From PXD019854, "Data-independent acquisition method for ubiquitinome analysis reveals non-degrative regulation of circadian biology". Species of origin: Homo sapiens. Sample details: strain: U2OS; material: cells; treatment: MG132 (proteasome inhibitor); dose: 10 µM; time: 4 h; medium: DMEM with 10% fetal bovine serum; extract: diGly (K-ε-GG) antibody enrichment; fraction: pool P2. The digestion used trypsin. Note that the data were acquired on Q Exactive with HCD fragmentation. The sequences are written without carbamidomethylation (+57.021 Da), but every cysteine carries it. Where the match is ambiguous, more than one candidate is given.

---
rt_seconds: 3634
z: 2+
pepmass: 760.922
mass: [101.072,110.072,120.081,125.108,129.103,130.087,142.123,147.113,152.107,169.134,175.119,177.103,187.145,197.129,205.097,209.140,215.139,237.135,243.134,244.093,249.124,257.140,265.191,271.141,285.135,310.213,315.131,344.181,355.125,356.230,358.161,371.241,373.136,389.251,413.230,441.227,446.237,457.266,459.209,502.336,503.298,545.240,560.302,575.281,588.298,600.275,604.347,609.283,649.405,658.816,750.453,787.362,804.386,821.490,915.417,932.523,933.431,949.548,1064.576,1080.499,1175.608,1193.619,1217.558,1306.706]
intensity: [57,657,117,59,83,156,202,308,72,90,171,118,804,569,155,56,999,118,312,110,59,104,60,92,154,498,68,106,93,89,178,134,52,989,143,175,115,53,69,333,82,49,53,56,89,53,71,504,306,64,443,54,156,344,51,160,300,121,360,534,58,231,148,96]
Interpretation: LTLEDQATFIK(gg)K
Reliability: almost certain, 99%
Mods: a diglycine remnant of ubiquitin on K11 | Backbone bonds with an ion: 10 of 11 | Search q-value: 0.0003 | Protein: Dystroglycan 1 (DAG1, Q14118) | Location: 783-794 | Species: Homo sapiens | Residues whose order the peaks leave open: L1-T2
Assignments: 101.07 [immonium Q], 120.08 [immonium F], 129.10 [y1-H2O], 130.09 [y1-NH3], 147.11 [y1], 187.15 [a2], 197.13 [b2-H2O], 215.14 [b2], 243.13 [internal LE], 244.09 [internal DQ], 249.12 [internal TF], 310.21 [b3-H2O], 315.13 [internal DQA], 344.18 [internal TLE], 355.13 [internal EDQ-H2O], 356.23 [internal IK(gg)], 358.16 [internal LED], 371.24 [y2-H2O], 373.14 [internal EDQ], 389.25 [y2], 457.27 [b4], 459.21 [internal TLED], 502.34 [y3], 503.30 [internal FIK(gg)], 604.35 [internal TFIK(gg)], 649.41 [y4], 750.45 [y5], 821.49 [y6], 932.52 [y7-NH3], 949.55 [y7], 1064.58 [y8], 1175.61 [y9-H2O], 1193.62 [y9], 1306.71 [y10]